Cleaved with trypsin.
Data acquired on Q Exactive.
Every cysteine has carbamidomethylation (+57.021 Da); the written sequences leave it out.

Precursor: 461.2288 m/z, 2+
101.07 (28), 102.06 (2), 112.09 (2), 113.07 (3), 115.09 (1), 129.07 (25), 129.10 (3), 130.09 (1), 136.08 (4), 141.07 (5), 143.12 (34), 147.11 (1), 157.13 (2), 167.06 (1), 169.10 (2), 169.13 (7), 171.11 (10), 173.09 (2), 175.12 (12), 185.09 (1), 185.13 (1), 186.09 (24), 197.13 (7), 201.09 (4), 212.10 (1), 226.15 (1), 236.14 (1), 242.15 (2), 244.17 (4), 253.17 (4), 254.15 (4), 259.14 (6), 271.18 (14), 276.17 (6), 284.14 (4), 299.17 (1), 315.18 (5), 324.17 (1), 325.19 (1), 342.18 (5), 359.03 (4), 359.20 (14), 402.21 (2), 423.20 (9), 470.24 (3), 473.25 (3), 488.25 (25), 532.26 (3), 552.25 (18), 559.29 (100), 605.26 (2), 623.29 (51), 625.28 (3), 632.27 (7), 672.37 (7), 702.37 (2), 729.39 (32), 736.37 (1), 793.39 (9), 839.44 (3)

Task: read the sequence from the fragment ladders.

The neutral mass is 920.443 Da for the 2+ precursor at m/z 461.2288.

Take water plus a proton (19.018) as the start and read the y series from the C-terminus:
y1 175.12: +156.10 = R
y2 276.17: +101.05 = T
y3 423.20: +147.03 = M(+15.99)
y4 552.25: +129.05 = E
y5 623.29: +71.04 = A
y6 736.37: +113.08 = L/I
y7 793.39: +57.02 = G
Delta (MH+ - last y): 128.06 = a gap, perhaps Q, or A + G

b series, N-terminal residue first, counted from a proton (1.007):
b? 129.07: +128.06 = a gap, perhaps Q, or A + G
b? 186.09: +57.02 = G
b? 299.17: +113.08 = L/I

So far the sequence reads {128.06}GLAEM[Oxidation]TR, with masses in place of the unread parts. L is written for L/I.

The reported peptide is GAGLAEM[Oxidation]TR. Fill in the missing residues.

GA weighs 128.059, for the gap of 128.06.
Its calculated mass is 920.439 Da, and the precursor gives 920.443.

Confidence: almost certain
Fragment assignments: immonium E 102.06; immonium R-NH3 112.09; b(2)+ 129.07; y(1)+ 175.12; b(3)+ 186.09; internal-AGL 242.15; y(2)-NH3+ 259.14; a(4)+ 271.18; y(2)+ 276.17; b(4)+ 299.17; y(3)-CH4SO+ 359.20; y(3)+ 423.20; y(4)-CH4SO+ 488.25; y(4)+ 552.25; y(5)-CH4SO+ 559.29; y(5)+ 623.29; y(6)-CH4SO+ 672.37; y(7)-CH4SO+ 729.39; y(6)+ 736.37; y(7)+ 793.39